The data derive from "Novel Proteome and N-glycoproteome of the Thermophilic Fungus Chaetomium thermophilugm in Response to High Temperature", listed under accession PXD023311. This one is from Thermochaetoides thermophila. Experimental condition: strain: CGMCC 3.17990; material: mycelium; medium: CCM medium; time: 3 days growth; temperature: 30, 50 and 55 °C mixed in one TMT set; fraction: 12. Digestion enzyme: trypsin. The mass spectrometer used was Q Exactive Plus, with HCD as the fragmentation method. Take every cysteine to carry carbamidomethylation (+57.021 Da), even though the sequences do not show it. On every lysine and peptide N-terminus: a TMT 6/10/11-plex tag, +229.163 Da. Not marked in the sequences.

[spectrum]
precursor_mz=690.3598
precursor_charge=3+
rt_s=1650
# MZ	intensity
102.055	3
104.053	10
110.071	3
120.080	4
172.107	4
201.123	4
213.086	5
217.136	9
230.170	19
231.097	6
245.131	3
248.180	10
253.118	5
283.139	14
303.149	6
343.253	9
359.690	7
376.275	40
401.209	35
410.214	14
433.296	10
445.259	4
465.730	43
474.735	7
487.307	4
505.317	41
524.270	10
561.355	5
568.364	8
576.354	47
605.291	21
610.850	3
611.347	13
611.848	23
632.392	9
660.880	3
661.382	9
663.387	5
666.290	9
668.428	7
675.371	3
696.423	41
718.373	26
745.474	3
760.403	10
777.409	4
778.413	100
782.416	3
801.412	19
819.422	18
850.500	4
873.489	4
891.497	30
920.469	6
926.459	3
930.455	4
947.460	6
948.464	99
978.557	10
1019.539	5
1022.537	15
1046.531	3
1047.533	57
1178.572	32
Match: TNCLTEVMISDAEK
How sure: very high, 99%
Close rivals: none found
Mods: only the fixed ones; Formula: C81[13C]8H151N19[15N]2O30S2; Theoretical neutral mass: 2068.0586 Da; Precursor error: -0.5 ppm; Explained intensity: 64%; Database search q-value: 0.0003; Measured neutral mass: 2068.058 Da; Stretches of unproven order: T1-N2, S10-D11
Ion assignments: 376.275 = y1 +K | 505.317 = y2 +E | 576.354 = y3 +A | 778.413 = y5 +SD | 891.497 = y6 +I | 1022.537 = y7 +M | 445.259 = b2 +TN | 605.291 = b3 +C | 718.373 = b4 +L | 819.422 = b5 +T | 948.464 = b6 +E | 1047.533 = b7 +V | 1178.572 = b8 +M | 487.307 = y2-H2O | 760.403 = y5-H2O | 873.489 = y6-H2O | 801.412 = b5-H2O | 930.455 = b6-H2O | 920.469 = a6 | 1019.539 = a7 | 201.123 = internal IS | 213.086 = internal TE-H2O | 217.136 = internal MI-CO | 231.097 = internal TE | 245.131 = internal MI | 102.055 = imm E | 104.053 = imm M | 230.170 = whole tag